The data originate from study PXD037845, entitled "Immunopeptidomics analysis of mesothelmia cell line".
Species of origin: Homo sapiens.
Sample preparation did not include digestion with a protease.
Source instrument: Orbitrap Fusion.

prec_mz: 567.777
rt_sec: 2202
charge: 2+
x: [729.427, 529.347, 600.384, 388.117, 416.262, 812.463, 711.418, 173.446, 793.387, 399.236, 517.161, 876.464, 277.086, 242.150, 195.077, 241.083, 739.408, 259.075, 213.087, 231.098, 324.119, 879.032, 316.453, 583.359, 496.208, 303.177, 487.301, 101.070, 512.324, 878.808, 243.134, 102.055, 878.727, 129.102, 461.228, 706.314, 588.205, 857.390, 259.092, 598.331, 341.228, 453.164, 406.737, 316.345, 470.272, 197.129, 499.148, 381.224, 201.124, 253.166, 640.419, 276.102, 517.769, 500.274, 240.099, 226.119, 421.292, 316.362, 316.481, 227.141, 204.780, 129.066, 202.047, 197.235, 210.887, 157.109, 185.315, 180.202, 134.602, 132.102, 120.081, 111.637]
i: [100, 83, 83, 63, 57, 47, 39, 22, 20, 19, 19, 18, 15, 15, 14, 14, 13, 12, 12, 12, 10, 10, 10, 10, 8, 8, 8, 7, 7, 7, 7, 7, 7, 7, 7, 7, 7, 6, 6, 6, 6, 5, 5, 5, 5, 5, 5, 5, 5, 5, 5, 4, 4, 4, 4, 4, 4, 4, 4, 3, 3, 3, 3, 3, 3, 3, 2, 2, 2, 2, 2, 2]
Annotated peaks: 132.102 y1 +I, 416.262 y3 +RQ, 529.347 y4 +L, 600.384 y5 +A, 729.427 y6 +E, 876.464 y7 +M[Oxidation], 259.092 b2 +EE, 242.150 y2-H2O, 243.134 y2-NH3, 399.236 y3-NH3, 512.324 y4-NH3, 583.359 y5-NH3, 711.418 y6-H2O, 812.463 y7-CH4SO, 241.083 b2-H2O, 388.117 b3-H2O, 517.161 b4-H2O, 857.390 b7-H2O, 102.055 a1, 231.098 a2, 259.075 internal EM[Oxidation]-H2O, 277.086 internal EM[Oxidation], 341.228 internal ALR, 470.272 internal EALR, 101.070 immonium Q
Top hit: EEM[Oxidation]EALRQI (confident)
Mods: oxidation on M3
Matched intensity: 69%
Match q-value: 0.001
Taxon: Homo sapiens